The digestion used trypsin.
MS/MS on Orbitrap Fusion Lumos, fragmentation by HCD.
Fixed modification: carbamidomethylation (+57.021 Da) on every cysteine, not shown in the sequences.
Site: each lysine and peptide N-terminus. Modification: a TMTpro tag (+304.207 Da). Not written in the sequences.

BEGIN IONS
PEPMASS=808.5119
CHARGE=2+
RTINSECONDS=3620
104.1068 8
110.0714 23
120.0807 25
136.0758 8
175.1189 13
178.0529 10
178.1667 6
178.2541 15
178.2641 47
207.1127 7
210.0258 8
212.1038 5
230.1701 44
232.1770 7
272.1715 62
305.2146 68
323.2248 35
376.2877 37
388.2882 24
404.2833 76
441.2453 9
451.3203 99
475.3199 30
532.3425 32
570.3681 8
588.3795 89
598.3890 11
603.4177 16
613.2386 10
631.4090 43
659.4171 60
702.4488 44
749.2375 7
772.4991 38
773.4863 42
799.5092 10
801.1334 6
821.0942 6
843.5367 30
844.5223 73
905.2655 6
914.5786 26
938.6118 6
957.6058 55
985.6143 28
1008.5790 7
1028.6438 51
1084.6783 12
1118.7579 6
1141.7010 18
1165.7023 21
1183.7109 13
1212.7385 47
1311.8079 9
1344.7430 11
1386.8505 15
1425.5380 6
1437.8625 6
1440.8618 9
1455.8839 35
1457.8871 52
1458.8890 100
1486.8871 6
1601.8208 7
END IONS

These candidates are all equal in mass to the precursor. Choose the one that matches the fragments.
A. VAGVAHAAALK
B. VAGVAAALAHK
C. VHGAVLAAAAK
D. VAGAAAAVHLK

B - VAGVAAALAHK.

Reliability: confident, 99%
Interpreted peaks:
y(1)+: 451.3203
y(2)+: 588.3795
b(1)+: 404.2833
b(7)+: 844.5223
intact tag: 305.2146
y(3)+: 659.4171
b(8)+: 957.6058
b(9)+: 1028.6438
y(10)+: 1212.7385
b(5)+: 702.4488
b(4)+: 631.4090
b(6)+: 773.4863
y(4)+: 772.4991
a(1)+: 376.2877
b(3)+: 532.3425
b(2)+: 475.3199
y(5)+: 843.5367
y(7)+: 985.6143
y(6)+: 914.5786
H immonium: 110.0714
b(10)+: 1165.7023
y(9)+: 1141.7010
a(4)+: 603.4177
y(8)+: 1084.6783
p-H2O++: 799.5092
y(2)-H2O+: 570.3681